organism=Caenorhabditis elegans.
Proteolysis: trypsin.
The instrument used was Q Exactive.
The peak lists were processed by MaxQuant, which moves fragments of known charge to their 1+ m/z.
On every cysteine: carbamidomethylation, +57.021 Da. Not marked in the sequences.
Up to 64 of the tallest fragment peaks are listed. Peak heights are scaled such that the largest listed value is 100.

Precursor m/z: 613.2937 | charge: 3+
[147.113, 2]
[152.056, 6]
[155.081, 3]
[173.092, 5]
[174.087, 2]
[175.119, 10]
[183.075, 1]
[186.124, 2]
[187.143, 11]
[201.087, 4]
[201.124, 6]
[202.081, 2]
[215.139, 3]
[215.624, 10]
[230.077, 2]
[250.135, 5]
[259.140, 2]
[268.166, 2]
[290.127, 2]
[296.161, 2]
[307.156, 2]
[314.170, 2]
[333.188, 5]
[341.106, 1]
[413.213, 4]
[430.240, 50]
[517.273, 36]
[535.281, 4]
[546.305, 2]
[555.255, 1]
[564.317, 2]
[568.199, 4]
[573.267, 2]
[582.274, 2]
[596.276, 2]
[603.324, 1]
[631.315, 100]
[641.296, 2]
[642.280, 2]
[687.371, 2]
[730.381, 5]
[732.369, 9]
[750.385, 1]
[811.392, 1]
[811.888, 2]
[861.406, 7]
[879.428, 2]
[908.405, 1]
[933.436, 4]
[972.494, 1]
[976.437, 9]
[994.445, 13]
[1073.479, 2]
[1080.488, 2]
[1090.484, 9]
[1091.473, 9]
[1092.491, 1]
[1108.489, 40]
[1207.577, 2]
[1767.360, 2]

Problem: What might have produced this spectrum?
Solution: EALLHGEEDNVNSPSAR (prob. 99%)

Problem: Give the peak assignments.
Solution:
  173.09 a2+
  174.09 int NS-CO
  175.12 y1+
  183.08 b2-H2O+
  201.09 b2+
  202.08 int NS
  215.62 y4++
  230.08 int DN
  250.14 y5-H2O++
  259.14 y5++
  296.16 b3-H2O+
  307.16 y6-H2O++
  314.17 b3+
  333.19 y3+
  413.21 y4-NH3+
  430.24 y4+
  517.27 y5+
  546.31 b5-H2O+
  564.32 b5+
  603.32 b6-H2O+
  631.32 y6+
  730.38 y7+
  732.37 b7-H2O+
  861.41 b8-H2O+
  879.43 b8+
  976.44 b9-H2O+
  994.45 b9+
  1080.49 a10+
  1090.48 b10-H2O+
  1091.47 b10-NH3+
  1108.49 b10+

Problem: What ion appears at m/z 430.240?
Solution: m/z 430.240 is assigned as y4+, that is, the last 4 residues (PSAR), charge 1+.